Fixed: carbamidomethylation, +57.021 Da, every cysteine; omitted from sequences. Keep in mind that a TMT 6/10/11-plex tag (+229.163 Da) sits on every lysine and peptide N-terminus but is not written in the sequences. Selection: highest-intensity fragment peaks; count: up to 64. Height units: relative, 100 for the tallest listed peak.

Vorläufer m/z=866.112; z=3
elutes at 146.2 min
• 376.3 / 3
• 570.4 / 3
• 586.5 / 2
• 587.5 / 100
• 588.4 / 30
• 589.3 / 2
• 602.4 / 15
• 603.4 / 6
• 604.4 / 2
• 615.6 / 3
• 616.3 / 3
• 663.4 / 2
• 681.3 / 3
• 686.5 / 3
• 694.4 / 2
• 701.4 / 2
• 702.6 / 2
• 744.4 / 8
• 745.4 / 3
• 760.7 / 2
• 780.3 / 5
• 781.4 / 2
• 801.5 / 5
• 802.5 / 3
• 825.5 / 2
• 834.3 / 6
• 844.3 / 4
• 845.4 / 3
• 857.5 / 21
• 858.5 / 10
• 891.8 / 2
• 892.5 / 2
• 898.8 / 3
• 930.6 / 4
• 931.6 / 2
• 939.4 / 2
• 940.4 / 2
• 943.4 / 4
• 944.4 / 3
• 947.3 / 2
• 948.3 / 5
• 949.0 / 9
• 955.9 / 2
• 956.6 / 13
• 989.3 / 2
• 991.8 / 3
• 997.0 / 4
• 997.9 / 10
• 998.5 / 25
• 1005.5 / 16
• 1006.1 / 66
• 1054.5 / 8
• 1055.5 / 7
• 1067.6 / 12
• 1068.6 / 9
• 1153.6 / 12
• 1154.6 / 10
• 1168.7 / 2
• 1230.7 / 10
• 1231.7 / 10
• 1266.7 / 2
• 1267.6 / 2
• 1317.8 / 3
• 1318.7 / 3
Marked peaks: y1 376.3; y3-NH3 570.4; y3 587.5; y3 M+1 588.4; y4 686.5; b4 744.4; b4 M+1 745.4; y5 801.5; y5 M+1 802.5; b5 857.5; b5 M+1 858.5; y6 930.6; y6 M+1 931.6; b14 2+ 955.9; b15 2+ 1005.5; b16 2+ 1054.5; b7 1067.6; b7 M+1 1068.6; b8 1230.7; b8 M+1 1231.7; b9 1317.8
Candidates, best first:
1) QQEELPIYSSDFEDVPNK - 99%
Molecular formula: C110[13C]8H180N24[15N]2O39
Monoisotopic mass: 2595.3110 Da
Cleavages seen: 11 of 17
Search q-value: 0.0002
Species: Homo sapiens
Order not fixed by the main ion series: Q1-E4, P6-I7, S10-F12

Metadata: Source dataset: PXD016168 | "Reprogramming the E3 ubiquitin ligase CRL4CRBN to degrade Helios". Species: Homo sapiens. Sample conditions: run type: fraction series; strain: Jurkat; material: cells; health: T-cell acute lymphoblastic leukemia cell line; time: 4 hours; tmt channels: vehicle (DMSO) x3, ALV1 1 µM, ALV2 1 µM; fraction: 22. The peptides come from proteins digested with trypsin. Mass spectrometer Orbitrap Fusion Lumos, fragmentation CID. The fragment scans are low resolution (about ±0.5 m/z).